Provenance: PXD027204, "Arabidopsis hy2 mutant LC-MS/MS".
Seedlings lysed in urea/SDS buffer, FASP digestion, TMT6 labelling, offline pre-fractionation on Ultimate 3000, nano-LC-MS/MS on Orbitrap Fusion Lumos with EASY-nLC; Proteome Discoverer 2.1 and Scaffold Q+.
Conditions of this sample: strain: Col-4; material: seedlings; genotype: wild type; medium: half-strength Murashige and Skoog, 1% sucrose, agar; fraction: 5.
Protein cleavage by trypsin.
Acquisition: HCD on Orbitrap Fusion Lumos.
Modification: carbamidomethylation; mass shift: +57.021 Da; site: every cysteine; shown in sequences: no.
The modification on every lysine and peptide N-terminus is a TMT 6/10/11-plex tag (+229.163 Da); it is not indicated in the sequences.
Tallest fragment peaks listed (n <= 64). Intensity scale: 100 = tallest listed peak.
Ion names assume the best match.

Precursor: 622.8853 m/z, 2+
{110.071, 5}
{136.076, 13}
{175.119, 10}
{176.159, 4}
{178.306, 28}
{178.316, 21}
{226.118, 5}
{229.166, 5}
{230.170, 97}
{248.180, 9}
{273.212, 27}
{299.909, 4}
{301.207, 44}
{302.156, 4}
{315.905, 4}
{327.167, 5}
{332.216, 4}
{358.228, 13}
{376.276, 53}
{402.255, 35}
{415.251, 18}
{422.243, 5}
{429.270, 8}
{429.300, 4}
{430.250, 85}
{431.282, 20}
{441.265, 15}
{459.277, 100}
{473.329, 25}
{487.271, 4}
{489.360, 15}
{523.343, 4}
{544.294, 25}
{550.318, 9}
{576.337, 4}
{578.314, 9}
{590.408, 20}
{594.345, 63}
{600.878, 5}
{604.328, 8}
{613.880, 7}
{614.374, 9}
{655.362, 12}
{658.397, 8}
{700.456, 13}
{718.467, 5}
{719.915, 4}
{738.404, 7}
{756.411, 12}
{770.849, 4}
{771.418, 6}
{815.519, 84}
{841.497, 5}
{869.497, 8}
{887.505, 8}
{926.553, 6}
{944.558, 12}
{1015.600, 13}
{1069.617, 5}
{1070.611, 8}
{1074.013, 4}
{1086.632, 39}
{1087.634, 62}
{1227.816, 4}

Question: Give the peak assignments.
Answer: 230.170 whole tag; 430.250 b2; 815.519 y5; 376.276 y1; 301.207 b1; 402.255 a2; 273.212 a1; 590.408 y3; 489.360 y2; 700.456 y4-H2O; 944.558 y6; 756.411 b5; 655.362 b4; 614.374 parent-NH3²⁺; 869.497 b6; 613.880 parent-H2O²⁺; 738.404 b5-H2O; 926.553 y6-H2O; 327.167 int PQT; 718.467 y4; 841.497 a6

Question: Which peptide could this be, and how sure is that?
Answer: AEPQTIK
Posterior probability: 0.99

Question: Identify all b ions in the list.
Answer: b1, b2, b4, b5 and b6.

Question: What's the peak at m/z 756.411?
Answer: The ion b5 gives the peak at m/z 756.411; it corresponds to the first 5 residues (AEPQT), charge 1+.

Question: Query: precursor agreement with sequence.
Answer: Calc. m/z 622.8844, error +1.5 ppm.

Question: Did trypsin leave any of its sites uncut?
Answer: Count: 0.